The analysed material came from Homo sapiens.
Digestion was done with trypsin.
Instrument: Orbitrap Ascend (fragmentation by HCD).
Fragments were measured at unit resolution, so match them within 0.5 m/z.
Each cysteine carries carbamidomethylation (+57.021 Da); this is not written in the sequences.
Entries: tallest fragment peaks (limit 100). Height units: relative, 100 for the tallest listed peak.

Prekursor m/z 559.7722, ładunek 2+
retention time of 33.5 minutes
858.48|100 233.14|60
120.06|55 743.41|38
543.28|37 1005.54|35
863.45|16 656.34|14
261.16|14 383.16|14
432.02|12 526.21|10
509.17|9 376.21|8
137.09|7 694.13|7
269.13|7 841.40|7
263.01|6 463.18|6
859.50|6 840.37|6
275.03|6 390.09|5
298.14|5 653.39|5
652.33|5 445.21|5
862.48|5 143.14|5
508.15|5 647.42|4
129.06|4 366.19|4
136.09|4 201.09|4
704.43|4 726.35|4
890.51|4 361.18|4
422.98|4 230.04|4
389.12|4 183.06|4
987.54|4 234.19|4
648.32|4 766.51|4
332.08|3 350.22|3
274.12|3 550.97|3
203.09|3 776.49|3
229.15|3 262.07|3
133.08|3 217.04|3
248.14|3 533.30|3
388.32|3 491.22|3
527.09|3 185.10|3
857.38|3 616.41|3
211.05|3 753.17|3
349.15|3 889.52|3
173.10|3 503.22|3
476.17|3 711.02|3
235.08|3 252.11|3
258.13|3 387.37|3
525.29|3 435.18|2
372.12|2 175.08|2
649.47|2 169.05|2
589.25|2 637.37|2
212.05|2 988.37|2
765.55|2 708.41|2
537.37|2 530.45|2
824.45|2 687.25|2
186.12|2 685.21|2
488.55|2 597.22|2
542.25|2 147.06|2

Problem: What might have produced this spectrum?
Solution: LFDSICNNK[+8.0142]
P(correct): 0.99

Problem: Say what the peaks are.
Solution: 269.13 y2+ | 383.16 y3+ | 543.28 y4+ | 656.34 y5+ | 743.41 y6+ | 858.48 y7+ | 1005.54 y8+ | 261.16 b2+ | 376.21 b3+ | 463.18 b4+ | 137.09 y1-H2O+ | 252.11 y2-NH3+ | 366.19 y3-NH3+ | 526.21 y4-NH3+ | 726.35 y6-NH3+ | 840.37 y7-H2O+ | 841.40 y7-NH3+ | 445.21 b4-H2O+ | 233.14 a2+ | 120.06 Imm-F | 527.09 y4-NH3+ iso1 | 859.50 y7+ iso1

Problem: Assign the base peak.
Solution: For m/z 858.48, the assignment is y7+: the last 7 residues (DSICNNK), charge 1+.

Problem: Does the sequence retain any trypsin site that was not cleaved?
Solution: There are none.

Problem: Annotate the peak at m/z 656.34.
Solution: What appears at m/z 656.34 is y5+, namely the last 5 residues (ICNNK), charge 1+.